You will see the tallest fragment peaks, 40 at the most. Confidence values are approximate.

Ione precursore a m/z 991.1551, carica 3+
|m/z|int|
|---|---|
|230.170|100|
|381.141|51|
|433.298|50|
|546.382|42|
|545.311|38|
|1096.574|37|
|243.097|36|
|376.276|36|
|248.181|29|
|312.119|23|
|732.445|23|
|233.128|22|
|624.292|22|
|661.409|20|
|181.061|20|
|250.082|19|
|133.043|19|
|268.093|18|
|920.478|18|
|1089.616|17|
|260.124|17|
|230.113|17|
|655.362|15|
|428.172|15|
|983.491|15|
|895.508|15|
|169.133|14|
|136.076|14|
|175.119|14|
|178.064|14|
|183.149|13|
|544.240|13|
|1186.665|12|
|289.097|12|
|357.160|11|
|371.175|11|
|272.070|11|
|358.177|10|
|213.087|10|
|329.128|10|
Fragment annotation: 376.276 y1 +K[TMT6plex], 433.298 y2 +G, 546.382 y3 +L, 661.409 y4 +D, 732.445 y5 +A, 895.508 y6 +Y, 1089.616 y8 +PP, 545.311 y8(2+), 1186.665 y9 +P, 243.097 b2 +[Acetyl]-AE, 357.160 internal C[Carbamidomethyl]VP, 358.177 internal PPY, 371.175 internal PIC[Carbamidomethyl], 544.240 internal PPYAD, 133.043 immonium C(cam), 136.076 immonium Y, 230.170 tag ion
Proposed sequence: [Acetyl]-AEC[Carbamidomethyl]C[Carbamidomethyl]VPVC[Carbamidomethyl]QRPIC[Carbamidomethyl]IPPPYADLGK[TMT6plex]
Certainty: 90%
PTMs: acetylation on the N-terminus, carbamidomethylation on C3, carbamidomethylation on C4, carbamidomethylation on C8, carbamidomethylation on C13 and a TMT 6/10/11-plex tag on K23
Error: +0.3 ppm
Backbone bonds with an ion: 9 of 22
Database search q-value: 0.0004
From protein: Non-selective voltage-gated ion channel VDAC2 (Vdac2, P81155)
Precursor neutral mass: 2970.443 Da

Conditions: Biological source: Rattus norvegicus. Enzymatic digestion was performed using trypsin. Acquired on Orbitrap Fusion with HCD.